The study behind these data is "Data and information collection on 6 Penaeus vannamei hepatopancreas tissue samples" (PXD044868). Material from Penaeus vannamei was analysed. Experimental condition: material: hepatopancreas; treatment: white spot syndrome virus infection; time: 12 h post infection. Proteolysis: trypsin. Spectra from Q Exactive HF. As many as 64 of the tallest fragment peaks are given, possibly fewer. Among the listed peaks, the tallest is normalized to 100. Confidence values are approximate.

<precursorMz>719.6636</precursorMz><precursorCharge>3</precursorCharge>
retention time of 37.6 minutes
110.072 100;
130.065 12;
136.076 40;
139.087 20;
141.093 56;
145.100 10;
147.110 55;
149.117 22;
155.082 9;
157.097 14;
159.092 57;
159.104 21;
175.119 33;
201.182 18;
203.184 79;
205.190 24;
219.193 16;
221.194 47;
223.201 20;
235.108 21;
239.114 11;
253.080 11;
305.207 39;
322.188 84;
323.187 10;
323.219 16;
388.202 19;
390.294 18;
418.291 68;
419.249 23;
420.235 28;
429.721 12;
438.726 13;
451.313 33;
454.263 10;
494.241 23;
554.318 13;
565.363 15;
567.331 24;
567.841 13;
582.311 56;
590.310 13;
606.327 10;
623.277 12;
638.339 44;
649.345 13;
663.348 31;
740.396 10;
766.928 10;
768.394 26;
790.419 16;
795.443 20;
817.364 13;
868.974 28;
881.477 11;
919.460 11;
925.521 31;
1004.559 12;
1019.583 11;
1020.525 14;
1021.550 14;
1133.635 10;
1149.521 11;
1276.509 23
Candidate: [iTRAQ8plex]-NYWIGASDEGHEGDFR [99%]
PTMs: an iTRAQ 8-plex tag on the N-terminus
Chemical formula: C88[13C]7H133N26[15N]O31
Precursor error: -8.2 ppm
Explained intensity: 33%
Protein match: C-type lectin (C7M84_004869, A0A3R7P632)
Location: 90-105
Organism: Penaeus vannamei
Cleavage: one end was not made by the enzyme
Residues whose order the peaks leave open: G5-E9, G10-H11, G13-D14
Marked peaks:
110.07: imm H
322.19: y2
159.09: imm W
582.31: b2
136.08: imm Y
175.12: y1
768.39: b3
494.24: y4
419.25: b1
1276.51: y12
817.36: y7
554.32: a2
623.28: y5
881.48: b4
740.40: a3